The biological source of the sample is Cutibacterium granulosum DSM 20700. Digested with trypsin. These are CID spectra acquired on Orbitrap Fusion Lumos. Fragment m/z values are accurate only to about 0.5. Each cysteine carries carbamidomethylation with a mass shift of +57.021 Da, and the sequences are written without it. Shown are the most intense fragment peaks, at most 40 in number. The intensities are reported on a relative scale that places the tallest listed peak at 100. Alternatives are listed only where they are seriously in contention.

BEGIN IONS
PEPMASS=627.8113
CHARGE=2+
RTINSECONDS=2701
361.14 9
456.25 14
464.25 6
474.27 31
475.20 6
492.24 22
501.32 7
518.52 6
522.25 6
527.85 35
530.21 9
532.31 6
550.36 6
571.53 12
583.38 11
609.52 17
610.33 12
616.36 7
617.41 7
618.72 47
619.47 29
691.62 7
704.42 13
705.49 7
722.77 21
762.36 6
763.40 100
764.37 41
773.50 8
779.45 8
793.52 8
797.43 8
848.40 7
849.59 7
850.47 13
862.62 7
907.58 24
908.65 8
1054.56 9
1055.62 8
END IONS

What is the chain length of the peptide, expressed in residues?
12 residues.

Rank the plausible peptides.
ISFGSPGSFAER [0.99]

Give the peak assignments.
{"464.25": "a5+", "474.27": "b5-H2O+", "475.20": "b5-H2O+ 13C", "492.24": "b5+", "522.25": "y4+", "527.85": "y10++", "571.53": "y11++", "609.52": "y5+", "618.72": "parent-H2O++", "763.40": "y7+", "764.37": "y7+ 13C", "850.47": "y8+", "907.58": "y9+", "908.65": "y9+ 13C", "1054.56": "y10+"}

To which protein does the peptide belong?
Acetyltransferase, GNAT family protein (H641_05555, U1GER7), residues 18 to 29.

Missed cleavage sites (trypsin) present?
No, none.

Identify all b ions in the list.
b5.

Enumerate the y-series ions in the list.
y4, y5, y7, y8, y9, y10 and y11.